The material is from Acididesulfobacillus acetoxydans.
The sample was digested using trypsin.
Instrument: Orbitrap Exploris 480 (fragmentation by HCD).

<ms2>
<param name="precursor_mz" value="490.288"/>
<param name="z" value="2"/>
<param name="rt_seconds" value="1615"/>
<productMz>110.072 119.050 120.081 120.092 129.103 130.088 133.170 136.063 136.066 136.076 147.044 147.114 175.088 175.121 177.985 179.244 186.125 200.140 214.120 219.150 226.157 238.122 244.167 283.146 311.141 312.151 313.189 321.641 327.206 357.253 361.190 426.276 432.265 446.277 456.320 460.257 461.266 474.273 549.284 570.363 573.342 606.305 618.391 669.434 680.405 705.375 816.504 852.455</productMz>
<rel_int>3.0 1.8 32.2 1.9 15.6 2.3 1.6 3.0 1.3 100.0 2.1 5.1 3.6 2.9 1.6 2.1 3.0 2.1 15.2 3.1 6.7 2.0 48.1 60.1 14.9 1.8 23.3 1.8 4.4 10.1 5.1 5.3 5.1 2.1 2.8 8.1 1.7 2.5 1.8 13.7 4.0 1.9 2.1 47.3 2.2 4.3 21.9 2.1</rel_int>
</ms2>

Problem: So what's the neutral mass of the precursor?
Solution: Neutral mass = 2 × (m/z − 1.00728) = 978.561 Da.

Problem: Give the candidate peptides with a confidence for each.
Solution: YFVNVLPK (near certain, 99%)

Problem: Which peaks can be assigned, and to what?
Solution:
immonium Y: 136.08
a(2): 283.15
y(2): 244.17
y(6): 669.43
immonium F: 120.08
internal VNV: 313.19
y(7): 816.50
y(1)-18: 129.10
internal VN: 214.12
b(2): 311.14
y(5): 570.36
y(3): 357.25
internal FVNV: 460.26
y(2)-18: 226.16
internal VNVL: 426.28
y(1): 147.11
internal FVN: 361.19
internal NVL: 327.21
internal VN-28: 186.13
y(4): 456.32
y(1)-17: 130.09

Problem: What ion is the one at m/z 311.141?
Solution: The signal at m/z 311.141 is annotated b(2): the first 2 residues (YF), charge 1+.

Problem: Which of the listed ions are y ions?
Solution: y1, y2, y3, y4, y5, y6 and y7.